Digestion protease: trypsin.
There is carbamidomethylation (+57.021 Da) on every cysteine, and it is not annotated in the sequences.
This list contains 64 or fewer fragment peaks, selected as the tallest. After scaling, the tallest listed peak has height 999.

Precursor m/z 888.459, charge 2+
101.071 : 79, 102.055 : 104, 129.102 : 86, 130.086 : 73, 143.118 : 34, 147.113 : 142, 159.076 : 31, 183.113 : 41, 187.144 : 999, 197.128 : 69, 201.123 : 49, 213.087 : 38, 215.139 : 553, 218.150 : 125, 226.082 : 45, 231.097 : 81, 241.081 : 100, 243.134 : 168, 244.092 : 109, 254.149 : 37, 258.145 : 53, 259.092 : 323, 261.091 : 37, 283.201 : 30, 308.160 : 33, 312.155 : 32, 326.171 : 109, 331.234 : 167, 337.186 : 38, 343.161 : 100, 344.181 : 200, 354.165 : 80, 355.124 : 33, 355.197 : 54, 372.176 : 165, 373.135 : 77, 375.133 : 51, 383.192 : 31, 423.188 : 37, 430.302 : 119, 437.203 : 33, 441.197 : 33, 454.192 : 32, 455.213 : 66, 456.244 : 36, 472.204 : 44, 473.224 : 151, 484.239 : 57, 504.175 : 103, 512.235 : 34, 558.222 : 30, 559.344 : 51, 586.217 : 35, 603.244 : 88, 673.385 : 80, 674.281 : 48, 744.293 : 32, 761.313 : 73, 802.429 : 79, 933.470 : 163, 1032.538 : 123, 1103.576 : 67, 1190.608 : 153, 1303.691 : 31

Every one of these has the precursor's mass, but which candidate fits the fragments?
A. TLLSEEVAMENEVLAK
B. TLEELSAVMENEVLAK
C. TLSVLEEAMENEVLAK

The answer is B. Ion types: b and y; matched: 10 for A, 15 for B and 9 for C.

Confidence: high
Peak assignments: 147.113 -> y1, 218.150 -> y2, 331.234 -> y3, 430.302 -> y4, 559.344 -> y5, 673.385 -> y6, 802.429 -> y7, 933.470 -> y8, 1032.538 -> y9, 1103.576 -> y10, 1190.608 -> y11, 1303.691 -> y12, 215.139 -> b2, 344.181 -> b3, 473.224 -> b4, 129.102 -> y1-H2O, 130.086 -> y1-NH3, 201.123 -> y2-NH3, 197.128 -> b2-H2O, 326.171 -> b3-H2O, 455.213 -> b4-H2O, 187.144 -> a2, 159.076 -> internal-SA, 226.082 -> internal-EN-H2O, 231.097 -> internal-EE-CO, 241.081 -> internal-EE-H2O, 243.134 -> internal-LE, 244.092 -> internal-EN, 258.145 -> internal-SAV, 259.092 -> internal-EE, 261.091 -> internal-ME, 343.161 -> internal-NEV, 354.165 -> internal-LEE-H2O, 355.124 -> internal-ENE-H2O, 372.176 -> internal-LEE, 373.135 -> internal-ENE, 375.133 -> internal-MEN, 456.244 -> internal-NEVL, 472.204 -> internal-ENEV, 504.175 -> internal-MENE, 102.055 -> E immonium